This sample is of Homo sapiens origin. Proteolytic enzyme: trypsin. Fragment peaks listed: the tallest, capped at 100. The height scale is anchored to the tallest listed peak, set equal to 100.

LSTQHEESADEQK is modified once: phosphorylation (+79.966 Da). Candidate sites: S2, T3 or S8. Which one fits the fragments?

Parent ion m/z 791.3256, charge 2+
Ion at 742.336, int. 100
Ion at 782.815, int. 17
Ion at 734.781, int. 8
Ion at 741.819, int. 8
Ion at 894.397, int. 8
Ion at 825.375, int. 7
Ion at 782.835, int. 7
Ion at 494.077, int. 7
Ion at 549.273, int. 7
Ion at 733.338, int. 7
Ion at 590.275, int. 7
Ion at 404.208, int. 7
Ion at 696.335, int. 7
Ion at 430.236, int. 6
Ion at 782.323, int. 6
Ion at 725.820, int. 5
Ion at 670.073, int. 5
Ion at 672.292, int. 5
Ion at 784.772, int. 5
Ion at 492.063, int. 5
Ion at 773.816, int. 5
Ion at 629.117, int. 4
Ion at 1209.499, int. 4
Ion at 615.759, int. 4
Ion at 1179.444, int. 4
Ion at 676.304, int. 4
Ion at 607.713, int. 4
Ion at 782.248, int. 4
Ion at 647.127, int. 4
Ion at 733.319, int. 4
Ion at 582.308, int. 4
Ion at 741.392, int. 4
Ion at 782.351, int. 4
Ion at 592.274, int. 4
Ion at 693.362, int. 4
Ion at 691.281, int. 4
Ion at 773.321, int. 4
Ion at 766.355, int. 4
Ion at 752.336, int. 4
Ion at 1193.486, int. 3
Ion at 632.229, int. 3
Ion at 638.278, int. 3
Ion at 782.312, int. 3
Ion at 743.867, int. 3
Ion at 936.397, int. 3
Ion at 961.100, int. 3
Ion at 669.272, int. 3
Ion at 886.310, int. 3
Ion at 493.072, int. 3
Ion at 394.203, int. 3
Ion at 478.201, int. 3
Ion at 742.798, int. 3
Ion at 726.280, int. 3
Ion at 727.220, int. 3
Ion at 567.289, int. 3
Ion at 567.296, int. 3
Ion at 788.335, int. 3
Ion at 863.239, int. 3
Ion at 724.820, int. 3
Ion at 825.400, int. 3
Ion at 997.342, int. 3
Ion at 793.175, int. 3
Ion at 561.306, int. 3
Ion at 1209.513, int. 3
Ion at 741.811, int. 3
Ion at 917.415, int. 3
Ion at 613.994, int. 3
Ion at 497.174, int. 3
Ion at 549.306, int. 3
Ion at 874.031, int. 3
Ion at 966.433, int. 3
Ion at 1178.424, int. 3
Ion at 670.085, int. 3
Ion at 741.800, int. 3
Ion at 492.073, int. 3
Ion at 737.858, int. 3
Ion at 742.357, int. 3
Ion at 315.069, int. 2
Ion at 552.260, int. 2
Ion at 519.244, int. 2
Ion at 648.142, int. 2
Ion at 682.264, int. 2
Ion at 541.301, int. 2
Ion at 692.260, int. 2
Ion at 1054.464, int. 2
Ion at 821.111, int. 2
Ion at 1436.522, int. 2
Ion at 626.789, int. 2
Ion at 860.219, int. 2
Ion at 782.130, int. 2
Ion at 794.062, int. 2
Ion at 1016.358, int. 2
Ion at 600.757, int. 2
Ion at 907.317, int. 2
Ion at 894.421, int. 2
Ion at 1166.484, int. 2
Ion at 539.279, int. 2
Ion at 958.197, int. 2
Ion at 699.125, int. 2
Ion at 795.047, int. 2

There is a fit between b(4) at 430.236, b(6) at 696.335 and b(7) at 825.375 and S8, and none between b(4) at 430.236, b(6) at 696.335 and b(7) at 825.375 and T3. The assignment to S8 agrees with b(4) at 430.236, b(6) at 696.335 and b(7) at 825.375, while the assignment to S2 does not. The site is S8, and the peptide is written LSTQHEES[+79.9663]ADEQK.

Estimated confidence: 99%
Peak annotations: y(3) at 404.208; b(4) at 430.236; y(4) at 519.244; b(5)-H2O at 549.273; b(5) at 567.289; y(5) at 590.275; y(10)-NH3^2 at 632.229; b(12)-H3PO4^2 at 669.272; y(11)-H2O^2 at 682.264; b(6) at 696.335; y(12)-NH3^2 at 726.280; y(12)^2 at 734.781; p-H3PO4^2 at 742.336; p-H2O^2 at 782.323; p-NH3^2 at 782.815; y(7)-H3PO4 at 788.335; b(7) at 825.375; y(7) at 886.310; b(8)-H3PO4 at 894.397; y(8)-H2O at 997.342; y(9)-H3PO4 at 1054.464; b(10) at 1178.424; b(11)-H3PO4 at 1209.499